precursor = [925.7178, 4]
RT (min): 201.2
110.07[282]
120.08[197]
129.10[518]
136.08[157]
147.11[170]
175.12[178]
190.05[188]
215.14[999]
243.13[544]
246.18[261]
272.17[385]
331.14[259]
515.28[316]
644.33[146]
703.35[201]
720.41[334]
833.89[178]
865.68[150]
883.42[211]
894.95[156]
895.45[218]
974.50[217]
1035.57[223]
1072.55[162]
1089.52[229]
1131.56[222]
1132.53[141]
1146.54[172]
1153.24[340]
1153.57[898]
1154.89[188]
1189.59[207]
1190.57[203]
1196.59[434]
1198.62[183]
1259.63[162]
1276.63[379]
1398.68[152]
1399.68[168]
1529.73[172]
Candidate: LEGGEVDLKGPKVEAPSLDVHMDSPDINIEGPDVK
Estimated confidence: 0.90
PTMs: none | Molecular formula: C160H259N41O57S | Theoretical neutral mass: 3698.8349 Da | Share of listed intensity explained: 51% | Bond coverage: 10 of 34 | Source protein: Neuroblast differentiation-associated protein AHNAK (AHNAK, Q09666) | Residues: 4937-4971 | Taxon: Homo sapiens | Precursor neutral mass: 3698.842 Da | Order not fixed by the main ion series: L1-E2, G3-A15, P16-D19, D23-I29, G31-D33
Fragment assignments: 215.14 = a2+, 1153.57 = y33+++ isotope, 243.13 = b2+, 129.10 = y1-H2O+, 1153.24 = y33+++, 515.28 = y5+, 110.07 = H immonium, 246.18 = y2+, 1089.52 = y20++, 883.42 = y16++, 833.89 = y15++, 1529.73 = y14+, 147.11 = y1+, 1399.68 = y13+ isotope, 1398.68 = y13+, 644.33 = y6+

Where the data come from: Sample from Homo sapiens. Peptides were generated by digestion with trypsin. These are HCD spectra.